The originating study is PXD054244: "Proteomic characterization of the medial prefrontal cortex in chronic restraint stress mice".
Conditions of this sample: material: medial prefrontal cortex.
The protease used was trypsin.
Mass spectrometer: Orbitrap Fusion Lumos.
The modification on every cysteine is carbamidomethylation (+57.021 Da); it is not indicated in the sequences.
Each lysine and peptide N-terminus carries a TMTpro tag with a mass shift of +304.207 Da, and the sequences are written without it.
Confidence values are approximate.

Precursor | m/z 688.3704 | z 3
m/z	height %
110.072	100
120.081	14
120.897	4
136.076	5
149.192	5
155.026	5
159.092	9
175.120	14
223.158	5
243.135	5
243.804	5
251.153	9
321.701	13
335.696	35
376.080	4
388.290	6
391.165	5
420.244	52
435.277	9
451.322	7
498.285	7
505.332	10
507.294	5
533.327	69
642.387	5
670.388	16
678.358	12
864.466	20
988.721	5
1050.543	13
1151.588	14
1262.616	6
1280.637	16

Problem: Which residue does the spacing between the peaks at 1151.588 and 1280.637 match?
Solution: The residue matching the gap of 129.049 is glutamate (E), residue mass 129.043.

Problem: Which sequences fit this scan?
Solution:
1. DIHLETWSVNEFLR: high, 99%

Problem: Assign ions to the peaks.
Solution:
Imm-H 110.07
Imm-F 120.08
Imm-W 159.09
y1 175.12
internal IH-CO 223.16
internal LE 243.14
internal IH 251.15
b3^2 335.70
internal NEF 391.17
b1 420.24
y3 435.28
b6-H2O^2 498.29
a2 505.33
b6^2 507.29
b2 533.33
a3 642.39
b3 670.39
y5 678.36
y7 864.47
y8 1050.54
y9 1151.59
y10-H2O 1262.62
y10 1280.64